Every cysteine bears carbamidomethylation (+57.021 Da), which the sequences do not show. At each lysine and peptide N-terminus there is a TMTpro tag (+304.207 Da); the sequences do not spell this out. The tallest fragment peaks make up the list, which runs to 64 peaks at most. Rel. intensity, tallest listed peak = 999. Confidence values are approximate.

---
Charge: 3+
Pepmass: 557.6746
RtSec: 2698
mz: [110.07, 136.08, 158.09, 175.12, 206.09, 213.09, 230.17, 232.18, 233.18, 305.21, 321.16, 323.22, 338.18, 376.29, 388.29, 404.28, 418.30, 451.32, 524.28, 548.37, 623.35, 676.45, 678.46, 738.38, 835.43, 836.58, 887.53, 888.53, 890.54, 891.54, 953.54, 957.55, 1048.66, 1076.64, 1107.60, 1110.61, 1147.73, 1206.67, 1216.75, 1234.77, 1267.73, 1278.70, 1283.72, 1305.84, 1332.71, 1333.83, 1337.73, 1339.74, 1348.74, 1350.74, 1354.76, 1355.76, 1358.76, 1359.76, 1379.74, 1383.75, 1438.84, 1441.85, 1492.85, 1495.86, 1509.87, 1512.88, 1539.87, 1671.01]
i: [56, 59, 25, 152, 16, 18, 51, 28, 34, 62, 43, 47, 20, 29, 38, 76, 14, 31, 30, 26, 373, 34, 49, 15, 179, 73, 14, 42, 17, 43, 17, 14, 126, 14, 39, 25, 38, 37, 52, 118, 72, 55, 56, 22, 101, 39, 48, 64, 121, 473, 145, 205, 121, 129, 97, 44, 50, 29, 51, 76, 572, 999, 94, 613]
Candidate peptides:
* VKPDVSVYR	0.99
Modified residues: only the fixed ones
Precursor mass error: +0.4 ppm
Source protein: Adaptin ear-binding coat-associated protein 1 (Necap1, P69682)
Position in protein: 13-21
Precursor neutral mass: 1670.002 Da
Specificity: one end was not made by the enzyme
Residues whose order the peaks leave open: none
Peak labels:
mz,ion
136.08,Imm-Y
158.09,y1-NH3
175.12,y1
305.21,tag ion
321.16,y2-NH3
338.18,y2
376.29,a1
404.28,b1
524.28,y4
623.35,y5
738.38,y6
835.43,y7
836.58,b2
1048.66,b4
1147.73,b5
1216.75,b6-H2O
1234.77,b6
1267.73,y8
1305.84,a7
1333.83,b7
1671.01,p

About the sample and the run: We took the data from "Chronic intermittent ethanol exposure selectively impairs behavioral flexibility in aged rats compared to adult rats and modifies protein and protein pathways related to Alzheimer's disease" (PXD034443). Taxonomy: Rattus norvegicus. Conditions of this sample: material: hippocampus; time: aged (70 weeks old at start); tmt mix: ethanol gavage and water gavage rats; fraction: 13. Proteins were digested with trypsin. Note that the instrument was Q Exactive HF.